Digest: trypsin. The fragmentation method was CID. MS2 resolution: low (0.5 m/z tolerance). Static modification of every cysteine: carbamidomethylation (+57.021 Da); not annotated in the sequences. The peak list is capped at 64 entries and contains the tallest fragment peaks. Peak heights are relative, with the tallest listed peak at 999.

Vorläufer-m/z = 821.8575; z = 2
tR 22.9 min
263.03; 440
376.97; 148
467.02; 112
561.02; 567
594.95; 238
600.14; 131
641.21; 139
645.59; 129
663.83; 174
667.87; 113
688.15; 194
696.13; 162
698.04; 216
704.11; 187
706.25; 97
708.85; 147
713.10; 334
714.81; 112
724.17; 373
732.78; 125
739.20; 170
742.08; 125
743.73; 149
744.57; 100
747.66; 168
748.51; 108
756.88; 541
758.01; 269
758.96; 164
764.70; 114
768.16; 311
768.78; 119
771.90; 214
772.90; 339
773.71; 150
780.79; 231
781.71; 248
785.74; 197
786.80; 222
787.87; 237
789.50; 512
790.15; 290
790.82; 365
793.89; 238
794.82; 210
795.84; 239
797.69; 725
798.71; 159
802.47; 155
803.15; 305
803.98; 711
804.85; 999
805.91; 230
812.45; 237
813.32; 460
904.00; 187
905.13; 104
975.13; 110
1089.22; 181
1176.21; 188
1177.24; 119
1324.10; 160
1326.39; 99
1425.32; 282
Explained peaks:
- 688.15: y6
- 803.15: y7 +D
- 698.04: y13(2+)
- 467.02: b4
- 739.20: b7 +SNA
- 813.32: prec-H2O(2+)
Top candidate: M[Oxidation]TAM[Oxidation]SNATDNANELK
Certainty: very likely
Also possible: none in contention
Modified residues: oxidation on M1 and oxidation on M4; Calculated mass: 1641.6974 Da; Mass error: +1.8 ppm; Share of listed intensity explained: 9%; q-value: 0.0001; Residues the ladder does not order: M1-T2, A3-M4, S5-A7, N10-K15